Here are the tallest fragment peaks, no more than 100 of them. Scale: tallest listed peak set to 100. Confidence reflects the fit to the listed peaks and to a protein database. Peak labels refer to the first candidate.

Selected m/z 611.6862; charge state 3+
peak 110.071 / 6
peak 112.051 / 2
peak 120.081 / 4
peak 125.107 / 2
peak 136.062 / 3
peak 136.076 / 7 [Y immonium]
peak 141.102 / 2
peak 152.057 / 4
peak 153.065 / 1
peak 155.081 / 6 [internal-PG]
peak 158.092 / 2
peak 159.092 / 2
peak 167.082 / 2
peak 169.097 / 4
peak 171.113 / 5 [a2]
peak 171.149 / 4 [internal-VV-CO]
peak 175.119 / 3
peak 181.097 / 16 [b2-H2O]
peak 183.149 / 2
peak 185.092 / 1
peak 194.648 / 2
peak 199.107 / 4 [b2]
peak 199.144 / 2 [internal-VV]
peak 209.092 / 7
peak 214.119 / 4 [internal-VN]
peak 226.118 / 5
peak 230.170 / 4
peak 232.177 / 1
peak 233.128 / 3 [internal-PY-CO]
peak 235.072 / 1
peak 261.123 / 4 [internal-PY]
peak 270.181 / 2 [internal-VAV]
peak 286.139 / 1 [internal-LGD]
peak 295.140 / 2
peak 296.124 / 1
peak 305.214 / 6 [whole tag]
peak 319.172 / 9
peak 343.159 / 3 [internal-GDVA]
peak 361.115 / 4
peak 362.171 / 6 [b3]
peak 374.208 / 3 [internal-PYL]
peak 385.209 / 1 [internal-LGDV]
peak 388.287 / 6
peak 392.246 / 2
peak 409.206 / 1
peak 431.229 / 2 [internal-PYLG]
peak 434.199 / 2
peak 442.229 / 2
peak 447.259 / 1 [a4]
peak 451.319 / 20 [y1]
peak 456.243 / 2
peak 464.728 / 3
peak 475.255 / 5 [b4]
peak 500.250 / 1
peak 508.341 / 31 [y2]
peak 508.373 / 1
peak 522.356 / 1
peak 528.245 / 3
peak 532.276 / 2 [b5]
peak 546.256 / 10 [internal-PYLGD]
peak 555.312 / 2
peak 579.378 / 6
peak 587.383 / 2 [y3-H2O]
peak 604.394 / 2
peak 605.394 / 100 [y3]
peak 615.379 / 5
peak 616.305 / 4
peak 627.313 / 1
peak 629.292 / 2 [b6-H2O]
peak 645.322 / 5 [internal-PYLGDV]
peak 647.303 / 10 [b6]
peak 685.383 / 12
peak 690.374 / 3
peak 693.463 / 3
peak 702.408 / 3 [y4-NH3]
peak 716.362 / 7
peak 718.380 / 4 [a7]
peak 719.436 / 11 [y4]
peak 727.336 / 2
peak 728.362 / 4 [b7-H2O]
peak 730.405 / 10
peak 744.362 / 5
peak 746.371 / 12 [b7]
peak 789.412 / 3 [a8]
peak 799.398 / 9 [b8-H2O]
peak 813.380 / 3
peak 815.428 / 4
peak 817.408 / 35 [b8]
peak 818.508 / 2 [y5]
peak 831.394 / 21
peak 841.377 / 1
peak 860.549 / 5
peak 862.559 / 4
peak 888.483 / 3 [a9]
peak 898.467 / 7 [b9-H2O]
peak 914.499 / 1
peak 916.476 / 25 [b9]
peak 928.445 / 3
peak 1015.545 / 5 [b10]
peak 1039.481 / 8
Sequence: TPYLGDVAVVVNPGK(tmtpro)
Probability: 99%
Modified residues: a TMTpro tag on K15
Precursor error: -0.0 ppm
Intensity explained: 65%
Bonds covered: 13 of 14
Organism: Rattus norvegicus

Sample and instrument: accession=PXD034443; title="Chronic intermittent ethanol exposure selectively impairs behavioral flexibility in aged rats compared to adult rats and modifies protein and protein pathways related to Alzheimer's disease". Derived from Rattus norvegicus. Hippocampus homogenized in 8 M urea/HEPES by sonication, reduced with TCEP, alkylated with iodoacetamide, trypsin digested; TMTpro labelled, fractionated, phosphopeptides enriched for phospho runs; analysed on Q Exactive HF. Conditions of this sample: material: hippocampus; time: young adult (8 weeks old at start); extract: phosphopeptide enrichment; tmt mix: ethanol gavage and water gavage rats; fraction: 10. The proteins underwent trypsin digestion. The measurements were made on Q Exactive HF.